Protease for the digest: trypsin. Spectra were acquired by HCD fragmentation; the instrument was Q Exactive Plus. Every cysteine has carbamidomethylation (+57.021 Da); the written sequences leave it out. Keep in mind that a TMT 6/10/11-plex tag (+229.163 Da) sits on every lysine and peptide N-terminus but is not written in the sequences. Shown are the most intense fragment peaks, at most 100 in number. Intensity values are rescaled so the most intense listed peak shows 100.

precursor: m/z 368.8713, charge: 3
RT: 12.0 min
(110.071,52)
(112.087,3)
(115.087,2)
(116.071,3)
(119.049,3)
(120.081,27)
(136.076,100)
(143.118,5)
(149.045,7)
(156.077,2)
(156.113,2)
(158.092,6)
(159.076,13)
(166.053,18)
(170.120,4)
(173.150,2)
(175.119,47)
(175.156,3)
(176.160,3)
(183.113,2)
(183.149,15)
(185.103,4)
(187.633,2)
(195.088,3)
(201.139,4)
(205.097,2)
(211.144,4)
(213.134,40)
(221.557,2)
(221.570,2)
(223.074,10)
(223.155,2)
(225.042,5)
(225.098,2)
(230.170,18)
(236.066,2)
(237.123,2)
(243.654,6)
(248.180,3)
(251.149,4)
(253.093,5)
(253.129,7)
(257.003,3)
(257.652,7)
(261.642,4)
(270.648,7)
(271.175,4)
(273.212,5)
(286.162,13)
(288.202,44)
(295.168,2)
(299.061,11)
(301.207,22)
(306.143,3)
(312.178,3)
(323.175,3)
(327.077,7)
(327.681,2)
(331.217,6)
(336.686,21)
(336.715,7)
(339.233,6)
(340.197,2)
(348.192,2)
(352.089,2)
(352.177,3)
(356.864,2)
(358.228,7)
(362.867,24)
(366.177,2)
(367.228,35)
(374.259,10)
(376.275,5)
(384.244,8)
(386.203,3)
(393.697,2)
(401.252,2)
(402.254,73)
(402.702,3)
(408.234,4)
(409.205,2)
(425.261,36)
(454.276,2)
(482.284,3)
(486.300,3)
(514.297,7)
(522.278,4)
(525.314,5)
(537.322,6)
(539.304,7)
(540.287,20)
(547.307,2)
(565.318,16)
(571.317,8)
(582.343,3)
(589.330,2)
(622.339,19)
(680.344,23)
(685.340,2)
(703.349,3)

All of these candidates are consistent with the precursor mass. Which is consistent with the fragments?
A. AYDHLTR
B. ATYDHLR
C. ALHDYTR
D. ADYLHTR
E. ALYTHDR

B, ATYDHLR. Totals of matched b and y ions: 3 for A, 14 for B, 3 for C, 3 for D and 4 for E.

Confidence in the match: 0.99
Labelled peaks: 175.119 y1; 288.202 y2; 425.261 y3; 213.134 y3++; 540.287 y4; 270.648 y4++; 703.349 y5; 352.177 y5++; 402.702 y6++; 301.207 b1; 402.254 b2; 565.318 b3; 680.344 b4; 409.205 b5++; 158.092 y1-NH3; 271.175 y2-NH3; 408.234 y3-NH3; 522.278 y4-H2O; 261.642 y4-H2O++; 685.340 y5-H2O; 393.697 y6-H2O++; 384.244 b2-H2O; 547.307 b3-H2O; 273.212 a1; 374.259 a2; 537.322 a3; 362.867 p-H2O+++; 223.155 int. HL-CO; 225.098 int. DH-CO; 251.149 int. HL; 253.093 int. DH; 366.177 int. DHL; 110.071 H immonium; 112.087 R-NH3 immonium; 136.076 Y immonium; 230.170 intact tag